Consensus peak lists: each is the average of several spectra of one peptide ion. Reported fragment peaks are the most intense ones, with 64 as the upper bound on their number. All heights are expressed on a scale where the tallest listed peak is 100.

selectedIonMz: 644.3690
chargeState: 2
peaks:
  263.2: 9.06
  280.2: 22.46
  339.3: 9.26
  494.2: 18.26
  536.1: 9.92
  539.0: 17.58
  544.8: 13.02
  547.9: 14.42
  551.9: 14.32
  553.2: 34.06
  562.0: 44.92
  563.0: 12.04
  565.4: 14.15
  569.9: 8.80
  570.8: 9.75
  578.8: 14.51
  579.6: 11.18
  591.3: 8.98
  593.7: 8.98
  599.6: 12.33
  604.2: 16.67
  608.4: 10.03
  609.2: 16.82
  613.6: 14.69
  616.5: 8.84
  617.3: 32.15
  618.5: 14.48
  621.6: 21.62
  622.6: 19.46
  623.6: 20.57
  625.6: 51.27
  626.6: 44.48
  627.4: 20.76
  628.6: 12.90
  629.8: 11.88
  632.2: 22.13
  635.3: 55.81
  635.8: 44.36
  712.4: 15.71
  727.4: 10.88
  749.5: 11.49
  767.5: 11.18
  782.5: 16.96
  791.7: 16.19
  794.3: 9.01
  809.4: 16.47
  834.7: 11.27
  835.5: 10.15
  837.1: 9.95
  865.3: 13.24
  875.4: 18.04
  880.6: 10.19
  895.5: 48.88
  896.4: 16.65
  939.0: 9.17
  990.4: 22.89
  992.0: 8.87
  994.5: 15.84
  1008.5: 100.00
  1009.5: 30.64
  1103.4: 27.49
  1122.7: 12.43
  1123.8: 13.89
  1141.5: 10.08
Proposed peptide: KPISLNEILNF
Reliability: 0.99
Theoretical neutral mass: 1286.7234 Da
Protein match: Chromosome transmission fidelity protein 18 (ctf18, Q9USQ1)
Protein positions: 950-960
Taxon: Schizosaccharomyces pombe
Ion assignments: {"y2": 280.2, "y6": 749.5, "b3": 339.3, "b7": 782.5, "b8": 895.5, "b9": 1008.5, "b10": 1122.7, "b10^2": 562.0, "b8 13C": 896.4, "b9 13C": 1009.5}

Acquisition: Sampled organism(s): Schizosaccharomyces pombe. The fragmentation method was CID. The fragment scans are low resolution (about ±0.5 m/z).